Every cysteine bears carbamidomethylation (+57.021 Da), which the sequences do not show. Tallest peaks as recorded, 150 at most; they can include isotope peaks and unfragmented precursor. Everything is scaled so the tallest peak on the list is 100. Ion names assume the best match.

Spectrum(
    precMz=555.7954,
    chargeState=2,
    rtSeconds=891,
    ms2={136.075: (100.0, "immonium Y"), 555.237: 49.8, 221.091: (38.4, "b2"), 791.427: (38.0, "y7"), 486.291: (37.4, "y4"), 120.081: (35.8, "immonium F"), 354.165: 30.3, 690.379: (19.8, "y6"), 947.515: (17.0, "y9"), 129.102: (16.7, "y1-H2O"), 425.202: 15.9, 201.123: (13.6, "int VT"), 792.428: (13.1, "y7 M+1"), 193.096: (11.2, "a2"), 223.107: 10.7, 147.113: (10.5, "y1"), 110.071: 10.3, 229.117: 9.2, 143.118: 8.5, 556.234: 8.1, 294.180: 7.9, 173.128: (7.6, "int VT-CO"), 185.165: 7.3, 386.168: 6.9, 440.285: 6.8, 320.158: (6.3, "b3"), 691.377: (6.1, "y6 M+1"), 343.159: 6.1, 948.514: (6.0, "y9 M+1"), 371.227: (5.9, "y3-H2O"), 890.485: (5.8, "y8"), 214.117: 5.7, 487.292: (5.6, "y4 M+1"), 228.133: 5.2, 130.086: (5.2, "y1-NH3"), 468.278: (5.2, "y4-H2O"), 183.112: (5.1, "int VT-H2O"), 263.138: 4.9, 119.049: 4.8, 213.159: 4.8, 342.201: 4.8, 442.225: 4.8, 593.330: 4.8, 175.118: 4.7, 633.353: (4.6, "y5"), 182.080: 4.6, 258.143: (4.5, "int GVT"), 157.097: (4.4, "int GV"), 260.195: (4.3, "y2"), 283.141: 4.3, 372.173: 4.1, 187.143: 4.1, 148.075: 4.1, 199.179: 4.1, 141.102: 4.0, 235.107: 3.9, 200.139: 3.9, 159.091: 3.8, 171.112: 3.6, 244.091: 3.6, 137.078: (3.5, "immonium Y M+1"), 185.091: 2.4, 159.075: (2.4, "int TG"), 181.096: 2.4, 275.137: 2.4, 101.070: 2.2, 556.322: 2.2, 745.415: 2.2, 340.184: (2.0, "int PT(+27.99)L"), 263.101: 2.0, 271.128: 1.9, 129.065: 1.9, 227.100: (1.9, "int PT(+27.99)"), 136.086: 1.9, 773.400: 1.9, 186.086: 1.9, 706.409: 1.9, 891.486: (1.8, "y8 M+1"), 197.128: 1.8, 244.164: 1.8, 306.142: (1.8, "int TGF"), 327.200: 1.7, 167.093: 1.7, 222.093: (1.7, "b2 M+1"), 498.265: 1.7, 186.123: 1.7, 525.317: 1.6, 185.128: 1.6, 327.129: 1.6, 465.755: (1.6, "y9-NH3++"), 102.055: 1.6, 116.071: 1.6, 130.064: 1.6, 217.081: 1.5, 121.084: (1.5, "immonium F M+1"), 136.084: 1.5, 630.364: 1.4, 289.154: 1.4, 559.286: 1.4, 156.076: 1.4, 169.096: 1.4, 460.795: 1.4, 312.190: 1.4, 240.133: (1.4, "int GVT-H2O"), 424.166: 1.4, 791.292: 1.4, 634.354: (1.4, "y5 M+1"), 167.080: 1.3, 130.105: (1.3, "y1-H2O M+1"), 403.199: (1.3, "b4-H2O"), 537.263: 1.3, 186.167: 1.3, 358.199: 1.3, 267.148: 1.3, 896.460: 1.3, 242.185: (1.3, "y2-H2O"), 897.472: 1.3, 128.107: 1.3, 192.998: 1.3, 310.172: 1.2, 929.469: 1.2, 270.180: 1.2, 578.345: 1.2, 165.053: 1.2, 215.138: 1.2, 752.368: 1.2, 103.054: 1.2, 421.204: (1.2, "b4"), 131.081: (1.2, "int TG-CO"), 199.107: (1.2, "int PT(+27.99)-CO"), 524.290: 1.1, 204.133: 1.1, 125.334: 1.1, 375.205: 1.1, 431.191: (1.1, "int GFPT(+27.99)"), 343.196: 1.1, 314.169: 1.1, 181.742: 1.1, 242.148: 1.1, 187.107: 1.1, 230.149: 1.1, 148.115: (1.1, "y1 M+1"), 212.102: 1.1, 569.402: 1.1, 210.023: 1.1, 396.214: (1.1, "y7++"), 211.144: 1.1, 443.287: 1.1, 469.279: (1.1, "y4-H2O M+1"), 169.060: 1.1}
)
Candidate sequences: {"YGVTGFPT(+27.99)LK": 0.90}
Modified residues: formylation on T8
Formula: C53H79N11O15
Mass error: +0.5 ppm
Intensity explained: 55%
Backbone bonds with an ion: 8 of 9
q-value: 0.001
Protein match: Protein disulfide-isomerase 1 (pdi1, Q86IA3)
Protein's organism: Dictyostelium discoideum

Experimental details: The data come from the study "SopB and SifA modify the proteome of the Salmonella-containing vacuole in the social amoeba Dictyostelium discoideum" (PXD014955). Species in the dataset: Dictyostelium discoideum and Salmonella enterica subsp. enterica serovar Typhimurium str. 14028S. Recorded for this sample: fraction: gel slice 7. Enzyme: trypsin. Acquisition details: instrument Q Exactive, fragmentation HCD.